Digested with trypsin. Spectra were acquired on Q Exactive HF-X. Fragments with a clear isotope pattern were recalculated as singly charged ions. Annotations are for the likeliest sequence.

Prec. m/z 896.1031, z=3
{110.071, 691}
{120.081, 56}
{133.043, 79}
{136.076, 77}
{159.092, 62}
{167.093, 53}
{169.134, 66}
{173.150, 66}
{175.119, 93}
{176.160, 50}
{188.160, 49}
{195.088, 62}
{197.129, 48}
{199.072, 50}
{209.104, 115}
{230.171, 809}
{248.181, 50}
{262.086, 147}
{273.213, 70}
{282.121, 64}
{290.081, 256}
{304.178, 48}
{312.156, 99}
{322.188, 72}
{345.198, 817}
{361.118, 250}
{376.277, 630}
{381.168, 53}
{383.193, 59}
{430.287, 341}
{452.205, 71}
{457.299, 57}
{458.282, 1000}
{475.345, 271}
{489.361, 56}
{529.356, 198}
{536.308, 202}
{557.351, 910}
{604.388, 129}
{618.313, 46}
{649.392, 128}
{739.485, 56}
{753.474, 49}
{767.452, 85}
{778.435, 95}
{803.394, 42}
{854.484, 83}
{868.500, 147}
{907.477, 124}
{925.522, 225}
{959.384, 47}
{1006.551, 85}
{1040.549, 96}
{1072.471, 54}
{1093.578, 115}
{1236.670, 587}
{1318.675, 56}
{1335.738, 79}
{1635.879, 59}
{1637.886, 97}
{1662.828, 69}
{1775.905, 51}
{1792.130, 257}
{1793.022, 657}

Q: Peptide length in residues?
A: It contains 21 residues.

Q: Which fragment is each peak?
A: imm(H) (110.07), imm(F) (120.08), a1 (133.04), imm(W) (159.09), whole tag (230.17), a2 (262.09), int(GHS) (282.12), b2 (290.08), int(HAI) (322.19), b3 (361.12), y1 (376.28), int(GWH) (381.17), int(GWHA) (452.21), y2 (536.31), y3 (649.39), y4 (778.44), y5 (907.48), b8 (959.38), y6 (1006.55), b9 (1072.47), y7 (1093.58)

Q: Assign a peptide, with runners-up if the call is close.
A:
#1 C(+57.02)EAFGWHAIIVDGHSVEELC(+57.02)K(+229.16) (99%)

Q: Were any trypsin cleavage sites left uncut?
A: No missed sites.

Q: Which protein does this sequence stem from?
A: Transketolase (TKT, P29401), residues 206 to 226.

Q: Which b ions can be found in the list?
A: b2, b3, b8 and b9.

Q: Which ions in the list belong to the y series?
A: y1, y2, y3, y4, y5, y6 and y7.